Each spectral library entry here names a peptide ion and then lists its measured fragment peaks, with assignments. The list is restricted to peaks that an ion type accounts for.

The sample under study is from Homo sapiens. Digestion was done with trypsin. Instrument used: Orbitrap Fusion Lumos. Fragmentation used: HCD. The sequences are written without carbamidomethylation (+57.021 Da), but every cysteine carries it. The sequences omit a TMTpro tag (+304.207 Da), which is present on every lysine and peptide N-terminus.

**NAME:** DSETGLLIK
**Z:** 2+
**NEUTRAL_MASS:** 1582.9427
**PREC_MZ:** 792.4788
M/Z | I(rel) | annotation
----- | ----- | -----
305.214 | 209 | whole tag
420.242 | 388 | b1
451.320 | 937 | y1
479.279 | 40 | a2
507.274 | 107 | b2
564.404 | 469 | y2
608.322 | 66 | a3
636.316 | 295 | b3
677.489 | 392 | y3
709.367 | 32 | a4
737.364 | 201 | b4
776.374 | 35 | b5-H2O
783.474 | 194 | parent-H2O 2+
790.573 | 97 | y4
794.385 | 368 | b5
847.594 | 238 | y5
879.474 | 211 | a6
889.458 | 38 | b6-H2O
907.470 | 860 | b6
948.642 | 227 | y6
992.558 | 71 | a7
1002.547 | 33 | b7-H2O
1020.553 | 999 | b7
1077.682 | 63 | y7
1105.642 | 53 | a8
1115.629 | 44 | b8-H2O
1133.637 | 639 | b8
1164.716 | 309 | y8
Reliability: 99%